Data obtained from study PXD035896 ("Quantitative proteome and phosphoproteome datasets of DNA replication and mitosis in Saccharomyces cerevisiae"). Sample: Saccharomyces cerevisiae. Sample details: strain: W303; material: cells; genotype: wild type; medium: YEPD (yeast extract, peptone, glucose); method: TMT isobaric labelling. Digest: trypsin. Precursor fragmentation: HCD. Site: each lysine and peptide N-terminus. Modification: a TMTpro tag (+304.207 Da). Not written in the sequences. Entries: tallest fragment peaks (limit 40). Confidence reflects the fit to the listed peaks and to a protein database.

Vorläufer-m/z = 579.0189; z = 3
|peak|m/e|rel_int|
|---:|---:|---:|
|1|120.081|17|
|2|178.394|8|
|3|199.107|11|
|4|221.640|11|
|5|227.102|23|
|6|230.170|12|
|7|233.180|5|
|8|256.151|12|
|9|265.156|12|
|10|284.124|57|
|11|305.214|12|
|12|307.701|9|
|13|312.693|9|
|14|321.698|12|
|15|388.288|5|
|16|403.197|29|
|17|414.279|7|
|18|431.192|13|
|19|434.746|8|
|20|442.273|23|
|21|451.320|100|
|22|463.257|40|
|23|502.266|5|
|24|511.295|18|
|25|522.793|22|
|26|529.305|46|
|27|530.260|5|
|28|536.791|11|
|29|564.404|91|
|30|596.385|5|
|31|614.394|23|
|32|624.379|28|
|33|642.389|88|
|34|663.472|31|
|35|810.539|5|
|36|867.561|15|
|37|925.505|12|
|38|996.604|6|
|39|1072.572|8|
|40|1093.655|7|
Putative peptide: HSLPEGFVLK
Est. probability: 0.99
Modifications: only the fixed ones
Precursor error: +1.3 ppm
Bond coverage: 9 of 9
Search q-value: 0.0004
Protein: Translation machinery-associated protein 46 (TMA46, Q12000)
Protein positions: 193-202
Species: Saccharomyces cerevisiae
Order not fixed by the main ion series: none
Marked peaks: {"imm F": 120.08, "internal PE-CO": 199.11, "b1++": 221.64, "internal PE": 227.10, "b2-H2O++": 256.15, "b2++": 265.16, "internal PEG": 284.12, "tag ion": 305.21, "b3-H2O++": 312.69, "b3++": 321.70, "a1+": 414.28, "internal PEGF": 431.19, "b5++": 434.75, "b1+": 442.27, "y1+": 451.32, "b6++": 463.26, "b2-H2O+": 511.30, "b2+": 529.31, "internal PEGFV": 530.26, "b7++": 536.79, "y2+": 564.40, "a3+": 614.39, "b3-H2O+": 624.38, "b3+": 642.39, "y3+": 663.47, "y4+": 810.54, "y5+": 867.56, "b6+": 925.51, "y6+": 996.60, "b7+": 1072.57, "y7+": 1093.66}